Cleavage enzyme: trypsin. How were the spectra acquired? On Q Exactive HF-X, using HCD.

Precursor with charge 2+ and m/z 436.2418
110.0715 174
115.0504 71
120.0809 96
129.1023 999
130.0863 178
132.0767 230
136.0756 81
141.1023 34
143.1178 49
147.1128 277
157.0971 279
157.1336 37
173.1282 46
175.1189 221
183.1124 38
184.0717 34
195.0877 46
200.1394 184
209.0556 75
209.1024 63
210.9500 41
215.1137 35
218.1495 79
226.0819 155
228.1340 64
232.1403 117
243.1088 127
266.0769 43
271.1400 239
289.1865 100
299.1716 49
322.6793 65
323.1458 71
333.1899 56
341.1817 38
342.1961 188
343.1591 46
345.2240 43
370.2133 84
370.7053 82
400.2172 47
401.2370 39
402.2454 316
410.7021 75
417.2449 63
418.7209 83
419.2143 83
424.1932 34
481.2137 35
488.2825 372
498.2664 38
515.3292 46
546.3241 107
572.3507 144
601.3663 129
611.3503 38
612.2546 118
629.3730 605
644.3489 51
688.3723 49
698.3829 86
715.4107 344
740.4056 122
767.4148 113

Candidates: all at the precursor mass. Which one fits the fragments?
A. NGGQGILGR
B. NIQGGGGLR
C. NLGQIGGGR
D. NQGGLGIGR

(D)
In terms of matched b and y ions, the counts are 4 for A, 6 for B, 5 for C and 8 for D.

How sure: very high
Labelled peaks:
y7 629.3730
y4 402.2454
y1 175.1189
b2-NH3 226.0819
y6 572.3507
b2 243.1088
y8-NH3 740.4056
y2 232.1403
y8-NH3++ 370.7053
int GGL 228.1340
y5 515.3292
y3 345.2240
a2 215.1137
Likely interfering peptide: GVNLAQAAK (2+, m/z 436.25): y1 147.1128, b2 157.0971, y2 218.1495, b3 271.1400, y3 289.1865, y4 417.2449, y5 488.2825, y6 601.3663, y7 715.4107